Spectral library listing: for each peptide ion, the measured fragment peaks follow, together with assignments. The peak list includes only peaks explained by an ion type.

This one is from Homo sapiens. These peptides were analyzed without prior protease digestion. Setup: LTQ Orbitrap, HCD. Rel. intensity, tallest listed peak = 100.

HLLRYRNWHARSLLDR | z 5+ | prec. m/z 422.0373
110.071	100	H immonium
112.087	6	R-NH3 immonium
136.075	10	Y immonium
159.091	17	W immonium
175.118	43	y1
223.155	17	a2
251.149	12	b2
273.118	6	y2-NH3
290.145	18	y2
323.184	5	y8^3
403.229	27	y3
415.745	30	y7^2
418.631	18	parent-NH3^5
418.832	18	parent-NH3^5 iso1
419.032	11	parent-NH3^5 iso2
484.273	28	y8^2
516.315	7	y4
570.310	5	b8^2
603.345	15	y5
Estimated probability: 0.99

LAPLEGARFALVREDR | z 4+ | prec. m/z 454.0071
112.087	3	R-NH3 immonium
120.080	9	F immonium
157.133	26	a2
175.118	20	y1
183.149	22	internal PL-CO
185.128	11	b2
211.143	7	internal PL
290.145	7	y2
340.185	2	internal PLE
407.975	17	y14^4
408.226	12	y14^4 iso1
419.187	3	y3
430.572	20	y11^3
473.586	36	y12^3
503.277	4	y8^2
511.281	69	y13^3
543.632	100	y14^3
558.261	3	y4-NH3
567.310	15	y15^3
636.349	3	y11-H2O^2
636.843	15	y11-NH3^2
700.871	3	y12-H2O^2
701.364	22	y12-NH3^2
757.415	3	y13-H2O^2
757.906	16	y13-NH3^2
Estimated probability: 0.99